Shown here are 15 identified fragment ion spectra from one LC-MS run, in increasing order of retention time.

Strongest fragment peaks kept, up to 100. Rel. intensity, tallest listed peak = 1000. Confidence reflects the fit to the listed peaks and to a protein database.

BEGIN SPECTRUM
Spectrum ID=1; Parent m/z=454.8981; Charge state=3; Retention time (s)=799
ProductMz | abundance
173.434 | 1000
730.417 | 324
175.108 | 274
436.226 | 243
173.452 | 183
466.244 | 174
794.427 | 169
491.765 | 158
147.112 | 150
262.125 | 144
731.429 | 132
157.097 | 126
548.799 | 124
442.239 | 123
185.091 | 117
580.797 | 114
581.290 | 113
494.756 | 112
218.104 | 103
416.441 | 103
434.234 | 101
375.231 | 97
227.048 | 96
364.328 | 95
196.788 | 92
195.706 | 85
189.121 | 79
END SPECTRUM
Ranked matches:
1. TTTAGHGSM(ox)SLRK - probable, 90%
Matched peaks: 147.112 -> y1, 794.427 -> y7, 466.244 -> y8++, 494.756 -> y9++, 580.797 -> y11++, 548.799 -> y11-CH4SO++, 185.091 -> b2-H2O, 175.108 -> a2

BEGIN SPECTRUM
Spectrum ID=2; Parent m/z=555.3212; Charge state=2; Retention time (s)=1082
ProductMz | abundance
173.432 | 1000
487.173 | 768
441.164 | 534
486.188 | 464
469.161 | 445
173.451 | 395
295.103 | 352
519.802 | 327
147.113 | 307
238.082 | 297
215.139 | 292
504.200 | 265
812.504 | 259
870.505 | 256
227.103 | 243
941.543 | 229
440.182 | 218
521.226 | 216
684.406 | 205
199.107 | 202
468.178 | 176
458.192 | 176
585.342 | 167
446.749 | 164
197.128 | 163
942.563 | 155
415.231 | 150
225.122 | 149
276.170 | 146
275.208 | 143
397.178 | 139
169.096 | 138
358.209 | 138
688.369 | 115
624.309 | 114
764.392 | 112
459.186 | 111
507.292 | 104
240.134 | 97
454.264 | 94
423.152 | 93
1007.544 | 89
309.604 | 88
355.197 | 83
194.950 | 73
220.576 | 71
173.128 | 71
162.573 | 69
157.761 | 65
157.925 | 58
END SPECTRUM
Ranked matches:
1. APEKVYFKK - confident, 99%
Matched peaks: 147.113 -> y1, 275.208 -> y2, 585.342 -> y4, 684.406 -> y5, 812.504 -> y6, 941.543 -> y7, 519.802 -> y8++, 169.096 -> b2, 688.369 -> b6, 507.292 -> b5-H2O

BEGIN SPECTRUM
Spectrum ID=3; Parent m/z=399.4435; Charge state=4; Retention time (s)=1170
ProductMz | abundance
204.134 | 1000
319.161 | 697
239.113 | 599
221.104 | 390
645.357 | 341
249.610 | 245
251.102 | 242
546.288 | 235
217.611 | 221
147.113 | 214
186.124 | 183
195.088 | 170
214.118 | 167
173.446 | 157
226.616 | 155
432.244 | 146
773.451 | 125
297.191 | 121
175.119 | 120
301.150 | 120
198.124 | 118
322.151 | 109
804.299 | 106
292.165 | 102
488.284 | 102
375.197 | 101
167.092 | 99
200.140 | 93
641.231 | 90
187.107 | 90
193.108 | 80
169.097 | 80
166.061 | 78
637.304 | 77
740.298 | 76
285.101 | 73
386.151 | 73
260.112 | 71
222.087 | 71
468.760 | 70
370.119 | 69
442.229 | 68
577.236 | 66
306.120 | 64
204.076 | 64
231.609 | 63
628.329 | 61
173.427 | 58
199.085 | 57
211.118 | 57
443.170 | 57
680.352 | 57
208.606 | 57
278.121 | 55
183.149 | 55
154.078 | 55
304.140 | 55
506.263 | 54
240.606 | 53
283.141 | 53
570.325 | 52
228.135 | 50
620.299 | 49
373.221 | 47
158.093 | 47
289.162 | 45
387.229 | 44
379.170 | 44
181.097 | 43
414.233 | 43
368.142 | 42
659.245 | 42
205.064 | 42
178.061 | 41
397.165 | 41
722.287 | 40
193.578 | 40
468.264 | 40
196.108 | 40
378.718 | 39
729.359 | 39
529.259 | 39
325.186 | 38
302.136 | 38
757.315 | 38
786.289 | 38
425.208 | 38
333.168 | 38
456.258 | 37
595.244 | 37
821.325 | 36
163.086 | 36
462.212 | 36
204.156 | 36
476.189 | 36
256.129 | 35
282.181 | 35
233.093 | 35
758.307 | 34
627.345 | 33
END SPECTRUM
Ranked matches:
1. THM(ox)GTDYKVNIDGK - confident, 99%
Matched peaks: 147.113 -> y1, 204.134 -> y2, 319.161 -> y3, 432.244 -> y4, 546.288 -> y5, 645.357 -> y6, 773.451 -> y7, 387.229 -> y7++, 468.760 -> y8++, 239.113 -> b2, 386.151 -> b3, 193.578 -> b3++, 443.170 -> b4, 222.087 -> b4++, 659.245 -> b6, 186.124 -> y2-H2O, 187.107 -> y2-NH3, 301.150 -> y3-H2O, 302.136 -> y3-NH3, 414.233 -> y4-H2O, 529.259 -> y5-NH3, 627.345 -> y6-H2O, 628.329 -> y6-NH3, 378.718 -> y7-NH3++, 221.104 -> b2-H2O, 322.151 -> b3-CH4SO, 368.142 -> b3-H2O, 379.170 -> b4-CH4SO, 595.244 -> b6-CH4SO, 641.231 -> b6-H2O, 758.307 -> b7-CH4SO, 804.299 -> b7-H2O, 211.118 -> a2, 200.140 -> int. NI-CO, 205.064 -> int. M(ox)G, 214.118 -> int. VN, 228.135 -> int. NI, 285.101 -> int. HM(ox), 292.165 -> int. YK, 442.229 -> int. VNID, 506.263 -> int. DYKV

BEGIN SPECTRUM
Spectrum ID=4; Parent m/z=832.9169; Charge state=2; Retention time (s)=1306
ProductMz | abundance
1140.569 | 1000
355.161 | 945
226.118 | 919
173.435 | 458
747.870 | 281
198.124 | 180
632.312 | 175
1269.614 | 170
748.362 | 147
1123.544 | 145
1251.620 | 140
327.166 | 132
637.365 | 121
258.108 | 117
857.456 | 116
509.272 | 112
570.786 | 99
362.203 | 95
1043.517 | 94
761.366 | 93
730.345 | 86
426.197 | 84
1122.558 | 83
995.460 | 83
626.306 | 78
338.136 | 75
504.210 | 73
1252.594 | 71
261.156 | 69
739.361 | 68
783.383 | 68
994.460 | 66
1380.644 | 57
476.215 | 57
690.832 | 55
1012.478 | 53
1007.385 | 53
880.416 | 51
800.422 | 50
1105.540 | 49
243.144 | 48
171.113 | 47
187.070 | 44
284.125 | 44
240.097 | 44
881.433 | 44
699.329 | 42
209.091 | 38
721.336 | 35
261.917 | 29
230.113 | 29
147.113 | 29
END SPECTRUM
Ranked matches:
1. VAPQEPGEGYKFTNK - confident, 99%
Matched peaks: 147.113 -> y1, 261.156 -> y2, 362.203 -> y3, 509.272 -> y4, 637.365 -> y5, 800.422 -> y6, 857.456 -> y7, 1043.517 -> y9, 1140.569 -> y10, 570.786 -> y10++, 1269.614 -> y11, 747.870 -> y13++, 783.383 -> y14++, 171.113 -> b2, 243.144 -> y2-H2O, 1122.558 -> y10-H2O, 1123.544 -> y10-NH3, 1252.594 -> y11-NH3, 626.306 -> y11-H2O++, 1380.644 -> y12-NH3, 690.832 -> y12-NH3++, 187.070 -> int. GE, 198.124 -> int. PQ-CO, 226.118 -> int. PQ, 230.113 -> int. QE-CO, 240.097 -> int. QE-H2O, 258.108 -> int. QE, 284.125 -> int. EPG, 355.161 -> int. PQE, 426.197 -> int. APQE, 504.210 -> int. PGEGY

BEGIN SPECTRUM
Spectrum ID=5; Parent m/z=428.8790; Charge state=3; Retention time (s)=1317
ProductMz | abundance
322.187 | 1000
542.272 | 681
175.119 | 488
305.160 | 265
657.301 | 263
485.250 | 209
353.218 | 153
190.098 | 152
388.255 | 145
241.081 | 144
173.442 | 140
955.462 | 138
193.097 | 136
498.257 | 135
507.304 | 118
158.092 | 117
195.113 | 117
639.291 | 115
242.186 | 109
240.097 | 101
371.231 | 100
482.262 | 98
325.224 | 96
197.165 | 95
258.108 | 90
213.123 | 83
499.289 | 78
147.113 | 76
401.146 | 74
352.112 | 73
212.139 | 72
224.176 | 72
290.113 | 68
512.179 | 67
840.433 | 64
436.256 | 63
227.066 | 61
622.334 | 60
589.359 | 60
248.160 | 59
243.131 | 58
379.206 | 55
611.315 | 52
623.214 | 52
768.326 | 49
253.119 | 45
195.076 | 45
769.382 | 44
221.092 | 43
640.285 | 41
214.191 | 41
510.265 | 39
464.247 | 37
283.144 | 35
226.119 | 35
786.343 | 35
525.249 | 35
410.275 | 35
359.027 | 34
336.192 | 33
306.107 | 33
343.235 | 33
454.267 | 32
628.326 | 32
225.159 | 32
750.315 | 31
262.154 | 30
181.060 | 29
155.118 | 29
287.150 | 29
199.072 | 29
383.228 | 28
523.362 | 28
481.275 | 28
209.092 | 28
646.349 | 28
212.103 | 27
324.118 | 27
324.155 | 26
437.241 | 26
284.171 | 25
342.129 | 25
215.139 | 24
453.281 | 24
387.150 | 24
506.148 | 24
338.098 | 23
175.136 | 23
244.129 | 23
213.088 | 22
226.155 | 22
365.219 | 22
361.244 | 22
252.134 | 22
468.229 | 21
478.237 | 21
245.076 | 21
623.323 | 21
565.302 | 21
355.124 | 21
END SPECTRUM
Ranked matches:
1. KIEQEDGYFR - confident, 99%
Matched peaks: 175.119 -> y1, 322.187 -> y2, 485.250 -> y3, 243.131 -> y3++, 542.272 -> y4, 657.301 -> y5, 786.343 -> y6, 242.186 -> b2, 371.231 -> b3, 499.289 -> b4, 628.326 -> b5, 158.092 -> y1-NH3, 305.160 -> y2-NH3, 468.229 -> y3-NH3, 525.249 -> y4-NH3, 639.291 -> y5-H2O, 768.326 -> y6-H2O, 224.176 -> b2-H2O, 225.159 -> b2-NH3, 353.218 -> b3-H2O, 481.275 -> b4-H2O, 482.262 -> b4-NH3, 214.191 -> a2, 343.235 -> a3, 193.097 -> int. GY-CO, 221.092 -> int. GY, 227.066 -> int. ED-H2O, 240.097 -> int. EQ-H2O, 245.076 -> int. ED, 258.108 -> int. EQ, 387.150 -> int. EQE
Looks chimeric with: ISKDAFDKGFR [z=3] - 379.206 -> y3, 507.304 -> y4, 622.334 -> y5, 840.433 -> y7, 955.462 -> y8

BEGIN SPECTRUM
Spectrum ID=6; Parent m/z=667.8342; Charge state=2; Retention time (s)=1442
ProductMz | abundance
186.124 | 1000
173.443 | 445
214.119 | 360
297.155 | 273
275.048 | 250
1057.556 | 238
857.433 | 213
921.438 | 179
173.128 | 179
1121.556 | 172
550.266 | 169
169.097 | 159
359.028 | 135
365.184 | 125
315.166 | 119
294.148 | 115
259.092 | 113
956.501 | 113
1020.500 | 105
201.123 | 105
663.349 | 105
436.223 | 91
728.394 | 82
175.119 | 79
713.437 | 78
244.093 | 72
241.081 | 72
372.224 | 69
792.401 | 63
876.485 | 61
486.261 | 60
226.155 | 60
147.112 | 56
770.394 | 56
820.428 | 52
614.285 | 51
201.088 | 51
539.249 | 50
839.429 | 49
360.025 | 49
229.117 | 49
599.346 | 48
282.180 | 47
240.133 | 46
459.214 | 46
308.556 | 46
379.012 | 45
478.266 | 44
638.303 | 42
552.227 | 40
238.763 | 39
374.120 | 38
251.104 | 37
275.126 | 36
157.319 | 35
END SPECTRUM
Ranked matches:
1. NVTVEEINAAM(ox)K - confident, 99%
Matched peaks: 147.112 -> y1, 294.148 -> y2, 365.184 -> y3, 436.223 -> y4, 550.266 -> y5, 663.349 -> y6, 792.401 -> y7, 921.438 -> y8, 1020.500 -> y9, 1121.556 -> y10, 214.119 -> b2, 315.166 -> b3, 372.224 -> y4-CH4SO, 728.394 -> y7-CH4SO, 857.433 -> y8-CH4SO, 956.501 -> y9-CH4SO, 1057.556 -> y10-CH4SO, 297.155 -> b3-H2O, 186.124 -> a2, 173.128 -> int. VT-CO, 201.123 -> int. VT, 229.117 -> int. VE, 241.081 -> int. EE-H2O, 259.092 -> int. EE

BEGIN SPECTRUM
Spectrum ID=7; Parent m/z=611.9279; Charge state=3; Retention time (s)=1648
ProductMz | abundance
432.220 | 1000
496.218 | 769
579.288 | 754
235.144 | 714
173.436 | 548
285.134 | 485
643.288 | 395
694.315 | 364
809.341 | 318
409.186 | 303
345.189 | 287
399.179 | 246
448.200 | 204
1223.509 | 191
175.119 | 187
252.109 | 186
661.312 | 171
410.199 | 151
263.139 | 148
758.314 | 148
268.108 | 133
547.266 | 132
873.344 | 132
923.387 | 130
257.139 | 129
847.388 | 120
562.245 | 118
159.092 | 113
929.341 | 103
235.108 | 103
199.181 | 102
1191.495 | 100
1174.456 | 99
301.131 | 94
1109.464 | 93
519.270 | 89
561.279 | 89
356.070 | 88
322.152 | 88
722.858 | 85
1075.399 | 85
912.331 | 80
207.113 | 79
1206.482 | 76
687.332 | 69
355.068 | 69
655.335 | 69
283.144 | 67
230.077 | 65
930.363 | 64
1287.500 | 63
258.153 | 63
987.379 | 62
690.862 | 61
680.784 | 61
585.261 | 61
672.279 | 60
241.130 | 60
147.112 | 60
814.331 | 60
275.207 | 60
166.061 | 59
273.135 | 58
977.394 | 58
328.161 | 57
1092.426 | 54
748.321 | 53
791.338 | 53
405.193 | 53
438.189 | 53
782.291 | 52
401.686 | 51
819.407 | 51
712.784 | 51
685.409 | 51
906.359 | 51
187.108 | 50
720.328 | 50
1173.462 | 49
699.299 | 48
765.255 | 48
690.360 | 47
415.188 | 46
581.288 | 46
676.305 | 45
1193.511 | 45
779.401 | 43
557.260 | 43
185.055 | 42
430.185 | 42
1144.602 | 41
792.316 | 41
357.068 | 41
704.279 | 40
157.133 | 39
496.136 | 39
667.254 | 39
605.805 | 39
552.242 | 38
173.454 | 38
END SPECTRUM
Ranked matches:
1. VYFHNWNDDFSSM(ox)R - confident, 99%
Matched peaks: 175.119 -> y1, 322.152 -> y2, 409.186 -> y3, 496.218 -> y4, 643.288 -> y5, 758.314 -> y6, 873.344 -> y7, 987.379 -> y8, 1173.462 -> y9, 1287.500 -> y10, 712.784 -> y11++, 263.139 -> b2, 547.266 -> b4, 661.312 -> b5, 847.388 -> b6, 1191.495 -> b9, 345.189 -> y3-CH4SO, 432.220 -> y4-CH4SO, 579.288 -> y5-CH4SO, 694.315 -> y6-CH4SO, 809.341 -> y7-CH4SO, 923.387 -> y8-CH4SO, 1109.464 -> y9-CH4SO, 1223.509 -> y10-CH4SO, 680.784 -> y11-CH4SO++, 415.188 -> b6-H2O++, 1174.456 -> b9-NH3, 235.144 -> a2, 519.270 -> a4, 399.179 -> int. FHN, 438.189 -> int. HNW, 448.200 -> int. YFH, 585.261 -> int. FHNW, 159.092 -> imm W

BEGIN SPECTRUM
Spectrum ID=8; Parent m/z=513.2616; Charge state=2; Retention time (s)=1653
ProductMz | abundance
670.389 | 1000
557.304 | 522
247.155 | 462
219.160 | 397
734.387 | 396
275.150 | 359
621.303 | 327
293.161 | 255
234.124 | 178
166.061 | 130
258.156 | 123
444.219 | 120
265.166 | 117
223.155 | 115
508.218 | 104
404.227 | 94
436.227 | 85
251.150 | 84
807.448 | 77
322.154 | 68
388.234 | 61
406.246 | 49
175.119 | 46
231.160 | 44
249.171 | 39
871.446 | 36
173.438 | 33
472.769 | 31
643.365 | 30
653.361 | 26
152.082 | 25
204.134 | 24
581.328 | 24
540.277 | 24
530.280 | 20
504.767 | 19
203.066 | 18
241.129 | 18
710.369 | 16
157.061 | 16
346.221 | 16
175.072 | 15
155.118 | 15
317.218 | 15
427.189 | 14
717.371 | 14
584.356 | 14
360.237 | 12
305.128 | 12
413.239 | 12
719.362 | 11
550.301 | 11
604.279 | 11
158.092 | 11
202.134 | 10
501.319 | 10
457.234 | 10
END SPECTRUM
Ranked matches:
1. SDLETYLGK - probable, 90%
Matched peaks: 204.134 -> y2, 317.218 -> y3, 581.328 -> y5, 710.369 -> y6, 203.066 -> b2, 175.072 -> a2

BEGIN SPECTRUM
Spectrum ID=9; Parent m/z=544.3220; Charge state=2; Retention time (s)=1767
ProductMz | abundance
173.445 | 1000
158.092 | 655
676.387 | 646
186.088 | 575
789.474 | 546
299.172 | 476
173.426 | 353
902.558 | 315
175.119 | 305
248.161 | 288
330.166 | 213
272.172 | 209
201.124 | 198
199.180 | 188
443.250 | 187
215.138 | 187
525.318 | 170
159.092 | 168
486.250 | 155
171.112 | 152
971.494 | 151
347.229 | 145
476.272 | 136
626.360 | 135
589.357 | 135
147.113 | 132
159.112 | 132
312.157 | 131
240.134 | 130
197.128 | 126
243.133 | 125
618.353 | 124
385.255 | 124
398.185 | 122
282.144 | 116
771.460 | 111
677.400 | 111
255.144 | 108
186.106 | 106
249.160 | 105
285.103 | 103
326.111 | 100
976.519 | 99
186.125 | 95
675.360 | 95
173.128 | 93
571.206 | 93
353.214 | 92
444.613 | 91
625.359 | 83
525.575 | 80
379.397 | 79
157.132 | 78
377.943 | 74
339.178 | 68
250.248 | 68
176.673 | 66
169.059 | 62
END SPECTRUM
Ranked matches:
1. NALLSIEVTK - confident, 99%
Matched peaks: 147.113 -> y1, 248.161 -> y2, 347.229 -> y3, 476.272 -> y4, 589.357 -> y5, 676.387 -> y6, 789.474 -> y7, 902.558 -> y8, 186.088 -> b2, 299.172 -> b3, 771.460 -> y7-H2O, 169.059 -> b2-NH3, 282.144 -> b3-NH3, 158.092 -> a2, 312.157 -> int. SIE-H2O, 330.166 -> int. SIE, 443.250 -> int. LSIE

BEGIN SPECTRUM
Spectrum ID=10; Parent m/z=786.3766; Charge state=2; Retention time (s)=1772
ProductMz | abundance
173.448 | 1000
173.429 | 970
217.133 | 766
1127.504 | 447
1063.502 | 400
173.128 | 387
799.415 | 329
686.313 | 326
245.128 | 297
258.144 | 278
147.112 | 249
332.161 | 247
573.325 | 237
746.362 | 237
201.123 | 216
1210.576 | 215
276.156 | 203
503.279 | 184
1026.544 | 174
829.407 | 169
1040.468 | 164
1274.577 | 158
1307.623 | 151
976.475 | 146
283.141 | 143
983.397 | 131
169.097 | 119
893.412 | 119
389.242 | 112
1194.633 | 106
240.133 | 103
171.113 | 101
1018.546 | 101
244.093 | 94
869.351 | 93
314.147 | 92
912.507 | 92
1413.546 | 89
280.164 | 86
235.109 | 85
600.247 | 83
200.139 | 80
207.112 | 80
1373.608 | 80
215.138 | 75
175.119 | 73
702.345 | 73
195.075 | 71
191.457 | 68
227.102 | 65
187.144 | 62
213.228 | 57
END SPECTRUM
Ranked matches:
1. VTPFSFM(ox)NENIEK - confident, 99%
Matched peaks: 147.112 -> y1, 276.156 -> y2, 389.242 -> y3, 503.279 -> y4, 746.362 -> y6, 893.412 -> y7, 1040.468 -> y8, 1127.504 -> y9, 1274.577 -> y10, 686.313 -> y11++, 201.123 -> b2, 258.144 -> y2-H2O, 829.407 -> y7-CH4SO, 976.475 -> y8-CH4SO, 1063.502 -> y9-CH4SO, 1210.576 -> y10-CH4SO, 1307.623 -> y11-CH4SO, 280.164 -> b3-H2O, 173.128 -> a2, 314.147 -> int. PFS-H2O, 332.161 -> int. PFS

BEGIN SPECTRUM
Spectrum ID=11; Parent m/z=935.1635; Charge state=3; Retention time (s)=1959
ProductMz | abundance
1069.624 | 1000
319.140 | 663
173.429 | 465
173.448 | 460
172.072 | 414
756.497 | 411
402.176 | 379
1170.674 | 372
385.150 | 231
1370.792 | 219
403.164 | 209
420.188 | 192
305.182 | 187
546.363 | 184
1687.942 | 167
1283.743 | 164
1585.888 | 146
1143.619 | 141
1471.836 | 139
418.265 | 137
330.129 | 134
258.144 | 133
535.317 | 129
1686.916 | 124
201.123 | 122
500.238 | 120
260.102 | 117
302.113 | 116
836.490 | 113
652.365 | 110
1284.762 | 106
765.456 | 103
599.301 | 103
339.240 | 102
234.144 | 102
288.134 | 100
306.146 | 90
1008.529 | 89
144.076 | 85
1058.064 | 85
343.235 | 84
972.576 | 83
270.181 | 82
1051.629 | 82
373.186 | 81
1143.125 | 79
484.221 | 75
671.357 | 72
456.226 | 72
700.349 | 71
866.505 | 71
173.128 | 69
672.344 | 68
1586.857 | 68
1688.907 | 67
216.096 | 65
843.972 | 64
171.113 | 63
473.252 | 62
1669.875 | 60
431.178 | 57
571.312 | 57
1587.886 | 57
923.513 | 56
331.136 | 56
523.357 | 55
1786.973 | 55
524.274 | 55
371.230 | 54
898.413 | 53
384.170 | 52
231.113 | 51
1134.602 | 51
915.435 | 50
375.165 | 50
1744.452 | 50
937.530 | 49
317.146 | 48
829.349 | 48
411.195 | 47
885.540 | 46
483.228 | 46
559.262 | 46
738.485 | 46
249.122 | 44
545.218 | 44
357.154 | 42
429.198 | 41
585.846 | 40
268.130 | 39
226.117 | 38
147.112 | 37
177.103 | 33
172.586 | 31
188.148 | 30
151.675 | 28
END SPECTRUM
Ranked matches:
1. NGFTVGIVDDVTNTSLTPSEPIKIASK - confident, 99%
Matched peaks: 147.112 -> y1, 234.144 -> y2, 305.182 -> y3, 418.265 -> y4, 546.363 -> y5, 756.497 -> y7, 885.540 -> y8, 972.576 -> y9, 1069.624 -> y10, 535.317 -> y10++, 1170.674 -> y11, 585.846 -> y11++, 1370.792 -> y13, 1471.836 -> y14, 1585.888 -> y15, 1686.916 -> y16, 843.972 -> y16++, 1008.529 -> y19++, 1058.064 -> y20++, 1143.125 -> y22++, 172.072 -> b2, 319.140 -> b3, 420.188 -> b4, 201.123 -> y4-NH3++, 738.485 -> y7-H2O, 1134.602 -> y22-NH3++, 302.113 -> b3-NH3, 402.176 -> b4-H2O, 403.164 -> b4-NH3, 671.357 -> b7-H2O, 144.076 -> a2, 171.113 -> int. GI, 216.096 -> int. TN, 231.113 -> int. FT-H2O, 249.122 -> int. FT, 258.144 -> int. TVG, 270.181 -> int. VGI, 288.134 -> int. GFT-H2O, 306.146 -> int. GFT, 317.146 -> int. TNT, 330.129 -> int. VDD, 339.240 -> int. PIK, 371.230 -> int. TVGI, 429.198 -> int. VDDV, 431.178 -> int. DDVT, 523.357 -> int. PIKIA, 524.274 -> int. PSEPI, 652.365 -> int. PSEPIK, 1143.619 -> y22++ isotope

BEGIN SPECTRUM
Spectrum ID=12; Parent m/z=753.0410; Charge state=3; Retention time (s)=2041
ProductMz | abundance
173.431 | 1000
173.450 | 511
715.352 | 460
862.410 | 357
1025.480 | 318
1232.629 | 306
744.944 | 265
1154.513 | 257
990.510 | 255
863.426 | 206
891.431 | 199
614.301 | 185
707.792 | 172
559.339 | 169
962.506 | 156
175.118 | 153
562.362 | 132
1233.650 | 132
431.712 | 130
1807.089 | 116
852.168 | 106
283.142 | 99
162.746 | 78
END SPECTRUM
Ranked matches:
1. SNFREGLSVLEYFTSSHGAR - probable, 90%
Matched peaks: 175.118 -> y1, 614.301 -> y6, 715.352 -> y7, 862.410 -> y8, 431.712 -> y8++, 1025.480 -> y9, 1154.513 -> y10, 891.431 -> b8, 990.510 -> b9, 1232.629 -> b11, 962.506 -> a9

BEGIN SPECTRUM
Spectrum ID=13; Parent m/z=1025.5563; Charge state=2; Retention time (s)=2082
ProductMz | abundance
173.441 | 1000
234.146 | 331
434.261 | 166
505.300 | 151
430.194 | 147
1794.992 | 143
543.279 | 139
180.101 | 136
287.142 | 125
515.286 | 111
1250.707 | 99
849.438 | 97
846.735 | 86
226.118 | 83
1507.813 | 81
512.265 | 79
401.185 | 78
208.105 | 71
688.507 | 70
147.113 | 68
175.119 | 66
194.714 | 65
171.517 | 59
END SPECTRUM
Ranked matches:
1. DKGEIGSIKLDEFIASISK - probable, 90%
Matched peaks: 147.113 -> y1, 234.146 -> y2, 434.261 -> y4, 505.300 -> y5, 1250.707 -> y11, 430.194 -> b4, 543.279 -> b5, 226.118 -> b2-H2O, 515.286 -> a5

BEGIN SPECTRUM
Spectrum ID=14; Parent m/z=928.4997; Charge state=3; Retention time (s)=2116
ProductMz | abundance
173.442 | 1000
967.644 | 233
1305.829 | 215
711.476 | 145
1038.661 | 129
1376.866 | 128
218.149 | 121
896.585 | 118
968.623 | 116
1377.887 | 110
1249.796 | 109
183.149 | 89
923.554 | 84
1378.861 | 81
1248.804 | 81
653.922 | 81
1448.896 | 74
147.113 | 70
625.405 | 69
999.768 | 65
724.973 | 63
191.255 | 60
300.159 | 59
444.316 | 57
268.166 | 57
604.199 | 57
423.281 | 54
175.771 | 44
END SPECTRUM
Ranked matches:
1. DGYGNNGM(ox)LVDALAAGPLAAGKGPILLAK - probable, 90%
Matched peaks: 147.113 -> y1, 218.149 -> y2, 444.316 -> y4, 711.476 -> y7, 896.585 -> y9, 967.644 -> y10, 1038.661 -> y11, 1248.804 -> y13, 1305.829 -> y14, 1376.866 -> y15, 923.554 -> y20++, 604.199 -> b6-NH3, 268.166 -> int. GPL

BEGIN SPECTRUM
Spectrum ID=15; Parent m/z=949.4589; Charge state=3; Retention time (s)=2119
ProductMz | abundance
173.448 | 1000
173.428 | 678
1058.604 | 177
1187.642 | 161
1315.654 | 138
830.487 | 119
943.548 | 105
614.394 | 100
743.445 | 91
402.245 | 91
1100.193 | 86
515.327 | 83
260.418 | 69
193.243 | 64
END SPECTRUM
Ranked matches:
1. M(ox)KNNQQSNEEAQIQEDLSEVLQVR - probable, 90%
Matched peaks: 402.245 -> y3, 515.327 -> y4, 614.394 -> y5, 743.445 -> y6, 830.487 -> y7, 943.548 -> y8, 1058.604 -> y9, 1187.642 -> y10

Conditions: The biological material was derived from Clostridioides difficile 630. Conditions of this sample: strain: 630; material: cell lysate; extract: RNA-bait pull-down eluate (streptavidin beads). The proteins had been digested by trypsin. Acquisition: HCD on Orbitrap Fusion.